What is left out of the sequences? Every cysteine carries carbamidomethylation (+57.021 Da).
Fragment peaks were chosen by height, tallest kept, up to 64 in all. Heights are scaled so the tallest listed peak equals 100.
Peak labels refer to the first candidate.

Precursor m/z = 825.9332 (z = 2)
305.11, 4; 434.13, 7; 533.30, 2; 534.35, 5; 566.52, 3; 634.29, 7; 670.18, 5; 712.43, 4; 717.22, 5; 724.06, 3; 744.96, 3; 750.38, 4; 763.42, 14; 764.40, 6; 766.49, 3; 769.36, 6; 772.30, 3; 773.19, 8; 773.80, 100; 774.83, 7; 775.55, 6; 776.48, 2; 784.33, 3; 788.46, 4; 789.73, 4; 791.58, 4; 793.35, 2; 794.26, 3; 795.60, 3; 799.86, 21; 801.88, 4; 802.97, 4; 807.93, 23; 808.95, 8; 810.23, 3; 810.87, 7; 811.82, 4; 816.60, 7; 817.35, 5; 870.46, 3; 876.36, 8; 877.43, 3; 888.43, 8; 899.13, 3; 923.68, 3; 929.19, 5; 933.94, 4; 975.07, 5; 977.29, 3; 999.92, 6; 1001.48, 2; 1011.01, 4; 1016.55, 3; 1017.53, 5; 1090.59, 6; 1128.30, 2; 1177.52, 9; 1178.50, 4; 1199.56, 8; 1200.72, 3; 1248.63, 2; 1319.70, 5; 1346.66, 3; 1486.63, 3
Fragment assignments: 763.42 is y7; 1177.52 is y11; 876.36 is y8; 1199.56 is b12-H2O; 888.43 is b9; 434.13 is y4; 634.29 is y6; 775.55 is b8; 764.40 is y7 isotope; 1319.70 is y13; 1017.53 is b10; 1178.50 is y11 isotope; 305.11 is y3; 1200.72 is b12-H2O isotope; 1486.63 is b15-H2O; 1346.66 is b13; 877.43 is y8 isotope; 870.46 is b9-H2O; 1248.63 is y12; 776.48 is b8 isotope
First choice: AFLAASDVLETVESAK
Match confidence: 0.99
Modified residues: none
Theoretical neutral mass: 1649.8512 Da
Error: +0.4 ppm
Explained intensity: 26%
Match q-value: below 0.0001
Observed mass: 1649.852 Da
Stretches of unproven order: A1-L3, S6-V8, T11-V12, S14-K16

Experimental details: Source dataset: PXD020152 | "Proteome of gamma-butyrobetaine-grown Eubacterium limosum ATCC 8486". Sample organism: Eubacterium limosum. Digestion of the proteins employed trypsin. Instrument: Orbitrap Fusion. Fragment masses are of low resolution, good to about 0.5 m/z.